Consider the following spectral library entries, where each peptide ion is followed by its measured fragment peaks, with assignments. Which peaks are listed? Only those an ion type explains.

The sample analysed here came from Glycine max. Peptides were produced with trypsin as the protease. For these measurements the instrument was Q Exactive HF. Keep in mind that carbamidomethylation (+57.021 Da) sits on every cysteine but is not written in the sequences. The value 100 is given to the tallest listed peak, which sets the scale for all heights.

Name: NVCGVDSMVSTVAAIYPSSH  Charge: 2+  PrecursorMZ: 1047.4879
156.077	23	y1
186.124	24	a2
214.118	14	b2
218.059	12	int CG
225.098	8	y2-H2O
243.109	21	y2
256.165	3	int AAI
272.126	2	int GVD
317.128	19	int VCG
330.141	15	y3
374.150	10	b3
409.183	12	y4-H2O
414.143	3	b4-NH3
427.194	100	y4
431.172	13	b4
432.155	17	int CGVD
513.212	3	b5-NH3
530.243	4	b5
572.246	8	y5-H2O
590.258	68	y5
703.338	10	y6
732.298	4	b7
774.380	13	y7
845.413	13	y8
1132.567	15	y11
1231.642	4	y12
Assignment confidence: 99%

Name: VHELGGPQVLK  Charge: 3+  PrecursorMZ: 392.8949
84.045	16	E-H2O immonium
84.081	27	K-NH3 immonium
86.097	100	L/I immonium
101.071	7	Q immonium
102.055	8	E immonium
110.072	22	H immonium
127.087	5	int GP-CO
129.102	29	y1-H2O
130.086	25	y1-NH3
147.113	39	y1
155.081	4	int GP
185.165	22	int VL-CO
213.159	4	int VL
226.118	13	int PQ
228.135	2	int QV
237.134	19	b2
242.186	2	y2-H2O
260.197	17	y2
267.108	4	int HE
284.179	7	y5-NH3++
292.693	7	y5++
325.186	7	int PQV
341.219	2	int QVL
359.265	7	y3
366.177	18	b3
469.314	2	y4-H2O
470.297	13	y4-NH3
487.323	5	y4
536.282	5	b5
565.306	4	a6
584.372	6	y5
593.304	19	b6
Assignment confidence: 99%

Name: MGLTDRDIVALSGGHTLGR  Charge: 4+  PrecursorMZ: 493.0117
143.118	11	int GL-CO
157.133	16	int AL-CO
161.073	6	a2
171.112	7	int GL
175.119	13	y1
185.128	5	int AL
189.069	18	b2
201.123	6	int LS
215.138	5	int LT
232.140	11	y2
283.163	9	y5-H2O++
292.168	14	y5++
311.674	6	y6-H2O++
320.677	4	y6++
339.141	6	int SGGH
340.185	6	y7-H2O++
345.224	19	y3
349.189	9	y7++
383.701	10	y8-H2O++
392.705	34	y8++
446.271	43	y4
449.249	14	y9++
484.765	7	y10++
488.211	7	int TDRD
583.332	12	y5
640.351	14	y6
679.359	5	y7-H2O
697.371	43	y7
766.390	12	y8-H2O
784.403	100	y8
789.354	18	b7
874.441	5	a8
897.485	21	y9
902.442	8	b8
968.526	20	y10
Assignment confidence: 99%

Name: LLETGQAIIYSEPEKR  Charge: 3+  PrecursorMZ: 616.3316
136.075	43	Y immonium
175.119	33	y1
199.180	100	a2
227.175	38	b2
257.123	16	int GQA
287.134	25	int TGQ
303.213	23	y2
529.309	38	y4
658.352	10	y5
745.382	36	y6
908.444	78	y7
1021.529	75	y8
1134.609	26	y9
Assignment confidence: 90%